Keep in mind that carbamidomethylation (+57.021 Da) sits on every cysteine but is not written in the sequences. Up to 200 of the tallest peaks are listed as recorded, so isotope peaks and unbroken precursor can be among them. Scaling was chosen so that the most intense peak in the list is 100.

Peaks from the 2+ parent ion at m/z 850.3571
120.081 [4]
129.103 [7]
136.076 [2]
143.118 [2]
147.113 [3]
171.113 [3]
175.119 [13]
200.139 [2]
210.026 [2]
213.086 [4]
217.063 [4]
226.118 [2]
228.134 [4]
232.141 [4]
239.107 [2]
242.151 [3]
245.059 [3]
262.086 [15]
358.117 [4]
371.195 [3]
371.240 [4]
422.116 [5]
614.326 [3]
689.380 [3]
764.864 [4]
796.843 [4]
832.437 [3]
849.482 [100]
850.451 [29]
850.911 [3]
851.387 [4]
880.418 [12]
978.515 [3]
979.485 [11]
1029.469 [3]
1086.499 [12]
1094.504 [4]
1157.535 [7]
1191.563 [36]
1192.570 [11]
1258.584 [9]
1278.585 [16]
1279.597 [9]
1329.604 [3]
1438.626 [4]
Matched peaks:
mz,ion
136.076,imm. Y
143.118,internal LG-CO
171.113,internal LG
175.119,y1
213.086,internal PD
232.141,y2
245.059,b2-NH3
262.086,b2
358.117,b3-CH4SO
422.116,b3
880.418,y7
979.485,y8
1094.504,y9
1191.563,y10
1192.570,y10 iso1
1278.585,y11
1279.597,y11 iso1
1438.626,y12
Sequences that fit:
* M[Oxidation]NCSPDVNYEELGR (prob. 0.99)
Modified residues: oxidation on M1 | Formula: C68H106N20O27S2 | Theoretical neutral mass: 1698.6978 Da | Error: +1.1 ppm | Intensity explained: 40% | Bonds covered: 8 of 13 | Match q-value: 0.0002 | Protein: AAA+ ATPase domain-containing protein (PANT1444_LOCUS8050, A0A7S0HI73) | Location: 159-172

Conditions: Species sampled: Phaeocystis antarctica. The study examines how the Antarctic haptophyte Phaeocystis antarctica responds to a matrix of iron and vitamin B12 conditions, testing whether it requires B12. Cultures were analysed by label-free shotgun proteomics with proteogenomics, which detected a B12-independent methionine synthase fusion protein (MetE-fusion). The proteins underwent trypsin digestion. Instrument: Q Exactive.